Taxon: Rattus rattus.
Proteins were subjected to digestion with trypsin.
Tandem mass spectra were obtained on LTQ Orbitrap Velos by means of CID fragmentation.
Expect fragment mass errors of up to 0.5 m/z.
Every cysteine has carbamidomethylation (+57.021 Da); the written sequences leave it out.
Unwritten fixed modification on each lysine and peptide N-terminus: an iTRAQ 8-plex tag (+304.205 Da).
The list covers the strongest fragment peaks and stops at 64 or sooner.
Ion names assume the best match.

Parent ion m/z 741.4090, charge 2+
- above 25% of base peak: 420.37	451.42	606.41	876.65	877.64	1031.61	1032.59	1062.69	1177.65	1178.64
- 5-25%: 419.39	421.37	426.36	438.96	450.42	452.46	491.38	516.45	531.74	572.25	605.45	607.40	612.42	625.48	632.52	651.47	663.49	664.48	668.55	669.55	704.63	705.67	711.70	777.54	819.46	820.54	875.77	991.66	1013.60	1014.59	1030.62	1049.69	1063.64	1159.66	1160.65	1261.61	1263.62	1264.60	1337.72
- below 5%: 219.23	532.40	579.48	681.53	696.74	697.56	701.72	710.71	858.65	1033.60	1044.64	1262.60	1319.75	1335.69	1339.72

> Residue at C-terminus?
It is lysine (K).

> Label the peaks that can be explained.
y1 +K at 451.42, y3 +PD at 663.49, y5 +GR at 876.65, y5²⁺ at 438.96, y6 +D at 991.66, y7 +A at 1062.69, y7²⁺ at 531.74, b1 +D at 420.37, b2 +A at 491.38, b3 +D at 606.41, b7 at 1031.61, b7²⁺ at 516.45, y5-H2O at 858.65, y7-H2O at 1044.64, b7-H2O at 1013.60, b5 or y4 at 819.46, b1 M+1 at 421.37, y1 M+1 at 452.46, b3 M+1 at 607.40, y3 M+1 at 664.48, y5 M+1 at 877.64, b7 M+1 at 1032.59, y7 M+1 at 1063.64

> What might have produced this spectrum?
- DADGRPDK 0.99

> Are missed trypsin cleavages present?
Zero missed sites.

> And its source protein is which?
Ubiquitin carboxyl-terminal hydrolase 15 (Usp15, Q9R085, Rattus norvegicus), residues 380 to 387.

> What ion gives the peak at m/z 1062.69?
The annotation at m/z 1062.69 is y7, which stands for the last 7 residues (ADGRPDK), charge 1+.

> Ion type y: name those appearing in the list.
y1, y3, y5, y6 and y7.